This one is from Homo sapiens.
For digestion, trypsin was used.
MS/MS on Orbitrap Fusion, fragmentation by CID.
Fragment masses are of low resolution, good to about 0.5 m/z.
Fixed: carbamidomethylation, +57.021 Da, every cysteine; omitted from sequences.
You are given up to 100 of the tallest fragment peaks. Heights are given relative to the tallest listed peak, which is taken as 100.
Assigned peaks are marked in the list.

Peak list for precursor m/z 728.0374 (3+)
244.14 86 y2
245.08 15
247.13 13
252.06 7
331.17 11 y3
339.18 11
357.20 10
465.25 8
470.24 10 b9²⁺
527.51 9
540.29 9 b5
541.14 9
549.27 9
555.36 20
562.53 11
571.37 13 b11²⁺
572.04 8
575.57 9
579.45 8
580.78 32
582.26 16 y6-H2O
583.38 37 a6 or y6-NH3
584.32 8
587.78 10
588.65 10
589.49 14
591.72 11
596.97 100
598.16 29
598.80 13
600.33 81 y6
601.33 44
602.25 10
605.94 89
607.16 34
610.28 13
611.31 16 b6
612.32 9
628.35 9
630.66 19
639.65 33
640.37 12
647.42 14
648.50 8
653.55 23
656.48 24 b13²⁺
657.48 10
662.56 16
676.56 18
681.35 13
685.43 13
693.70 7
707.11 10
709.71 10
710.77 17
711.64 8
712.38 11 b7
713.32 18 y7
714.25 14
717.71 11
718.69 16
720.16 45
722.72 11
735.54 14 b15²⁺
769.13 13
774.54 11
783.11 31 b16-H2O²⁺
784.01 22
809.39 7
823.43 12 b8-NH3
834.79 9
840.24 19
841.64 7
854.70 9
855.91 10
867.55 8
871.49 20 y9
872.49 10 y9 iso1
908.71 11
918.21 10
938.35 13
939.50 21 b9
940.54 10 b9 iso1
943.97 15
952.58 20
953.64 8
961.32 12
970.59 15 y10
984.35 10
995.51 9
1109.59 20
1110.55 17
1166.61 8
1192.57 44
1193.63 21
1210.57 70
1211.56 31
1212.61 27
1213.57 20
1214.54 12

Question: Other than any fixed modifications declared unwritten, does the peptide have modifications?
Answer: None to report.

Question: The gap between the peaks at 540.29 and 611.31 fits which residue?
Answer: The spacing of 71.02 matches alanine (A), whose residue mass is 71.04.

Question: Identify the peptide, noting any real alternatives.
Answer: KQEGPATQVDSAVGTLPATSPQ (confidence 99%)

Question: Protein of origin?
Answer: Isoform 6 of Treacle protein (TCOF1, Q13428-6), residues 1054 to 1075.